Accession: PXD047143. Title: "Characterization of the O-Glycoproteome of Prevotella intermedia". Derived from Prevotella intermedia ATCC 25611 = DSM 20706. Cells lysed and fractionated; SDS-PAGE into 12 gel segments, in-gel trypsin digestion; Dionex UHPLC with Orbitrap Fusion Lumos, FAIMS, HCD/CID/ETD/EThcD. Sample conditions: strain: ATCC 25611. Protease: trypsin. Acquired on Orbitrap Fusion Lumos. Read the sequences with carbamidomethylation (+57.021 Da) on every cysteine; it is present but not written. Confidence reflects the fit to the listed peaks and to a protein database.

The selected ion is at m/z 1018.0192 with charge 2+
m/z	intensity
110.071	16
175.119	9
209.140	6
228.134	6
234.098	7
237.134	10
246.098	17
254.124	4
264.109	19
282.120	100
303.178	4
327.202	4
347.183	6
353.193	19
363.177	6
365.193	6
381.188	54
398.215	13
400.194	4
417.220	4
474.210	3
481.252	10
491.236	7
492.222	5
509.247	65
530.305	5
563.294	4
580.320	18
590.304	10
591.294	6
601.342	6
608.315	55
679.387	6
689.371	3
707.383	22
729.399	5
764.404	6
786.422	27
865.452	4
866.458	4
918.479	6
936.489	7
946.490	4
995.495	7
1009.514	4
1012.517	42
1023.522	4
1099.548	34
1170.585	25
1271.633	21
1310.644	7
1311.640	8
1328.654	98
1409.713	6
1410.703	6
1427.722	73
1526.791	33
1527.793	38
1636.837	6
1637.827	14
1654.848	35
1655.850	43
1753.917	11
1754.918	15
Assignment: GSHVQVVGTASPEGGAALNQR - high
Formula: C84H139N29O30
Share of listed intensity explained: 95%
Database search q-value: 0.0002
Termini: one end was not made by the enzyme
Peak annotations: 110.071 immonium H, 175.119 y1, 209.140 HV-CO internal, 228.134 VQ internal, 237.134 HV internal, 254.124 a3, 264.109 b3-H2O, 282.120 b3, 303.178 y2, 327.202 VQV internal, 353.193 a4, 363.177 b4-H2O, 365.193 HVQ internal, 381.188 b4, 400.194 y3-NH3, 417.220 y3, 481.252 a5, 491.236 b5-H2O, 492.222 b5-NH3, 509.247 b5, 530.305 y4, 580.320 a6, 590.304 b6-H2O, 591.294 b6-NH3, 601.342 y5, 608.315 b6, 679.387 a7, 689.371 b7-H2O, 707.383 b7, 729.399 y7, 764.404 b8, 786.422 y8, 865.452 b9, 918.479 b10-H2O, 936.489 b10, 995.495 y10-NH3, 1009.514 p-NH3 2+, 1012.517 y10, 1023.522 b11, 1099.548 y11, 1170.585 y12, 1271.633 y13, 1310.644 y14-H2O, 1311.640 y14-NH3, 1328.654 y14, 1409.713 y15-H2O, 1410.703 y15-NH3, 1427.722 y15, 1526.791 y16, 1527.793 y16 isotope, 1636.837 y17-H2O, 1637.827 y17-NH3, 1654.848 y17, 1655.850 y17 isotope, 1753.917 y18, 1754.918 y18 isotope